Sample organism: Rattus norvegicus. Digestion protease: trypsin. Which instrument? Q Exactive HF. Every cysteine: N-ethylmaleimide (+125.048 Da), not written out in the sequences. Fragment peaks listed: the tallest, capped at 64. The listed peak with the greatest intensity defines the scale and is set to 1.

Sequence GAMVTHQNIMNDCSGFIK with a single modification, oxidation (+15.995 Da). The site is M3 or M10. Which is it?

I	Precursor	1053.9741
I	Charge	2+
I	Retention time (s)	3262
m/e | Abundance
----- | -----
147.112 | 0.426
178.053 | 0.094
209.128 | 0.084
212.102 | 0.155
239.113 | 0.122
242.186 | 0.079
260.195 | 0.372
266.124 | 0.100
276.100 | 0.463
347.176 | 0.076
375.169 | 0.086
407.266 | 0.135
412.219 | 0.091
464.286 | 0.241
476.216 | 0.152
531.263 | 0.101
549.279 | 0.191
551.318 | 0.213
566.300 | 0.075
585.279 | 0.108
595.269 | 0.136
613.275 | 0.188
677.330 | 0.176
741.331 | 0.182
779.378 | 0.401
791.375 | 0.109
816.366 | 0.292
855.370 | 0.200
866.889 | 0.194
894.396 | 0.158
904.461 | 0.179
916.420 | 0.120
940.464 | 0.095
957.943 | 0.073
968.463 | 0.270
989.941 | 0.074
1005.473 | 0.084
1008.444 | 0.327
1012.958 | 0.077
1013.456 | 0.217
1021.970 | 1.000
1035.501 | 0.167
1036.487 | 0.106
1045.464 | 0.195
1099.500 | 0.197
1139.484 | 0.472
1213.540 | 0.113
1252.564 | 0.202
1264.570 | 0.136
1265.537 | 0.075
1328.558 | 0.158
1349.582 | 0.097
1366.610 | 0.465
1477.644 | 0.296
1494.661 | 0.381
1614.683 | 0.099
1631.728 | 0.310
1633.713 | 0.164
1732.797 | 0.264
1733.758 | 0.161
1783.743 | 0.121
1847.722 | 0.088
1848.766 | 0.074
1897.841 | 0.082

Modification site M3, peptide GAM(+15.99)VTHQNIMNDCSGFIK. The fragment evidence, b3+ at 276.100, y9+ at 1139.484 and y11+ at 1366.610, agrees with M3 but not with M10.

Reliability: 0.99
Fragment assignments:
mz,ion
147.11,y1+
260.20,y2+
407.27,y3+
464.29,y4+
551.32,y5+
779.38,y6+
894.40,y7+
1008.44,y8+
1139.48,y9+
1252.56,y10+
1366.61,y11+
1494.66,y12+
1631.73,y13+
816.37,y13++
866.89,y14++
916.42,y15++
989.94,y16++
276.10,b3+
375.17,b4+
476.22,b5+
613.28,b6+
741.33,b7+
855.37,b8+
968.46,b9+
1099.50,b10+
1213.54,b11+
1328.56,b12+
242.19,y2-H2O+
1349.58,y11-NH3+
1477.64,y12-NH3+
957.94,y16-CH4SO++
212.10,b3-CH4SO+
412.22,b5-CH4SO+
549.28,b6-CH4SO+
595.27,b6-H2O+
677.33,b7-CH4SO+
791.38,b8-CH4SO+
904.46,b9-CH4SO+
1035.50,b10-CH4SO+
1264.57,b12-CH4SO+
1783.74,b16-CH4SO+
347.18,a4+
585.28,a6+
940.46,a9+
1021.97,parent-CH4SO++
1045.46,parent-NH3++
239.11,internal TH
266.12,internal HQ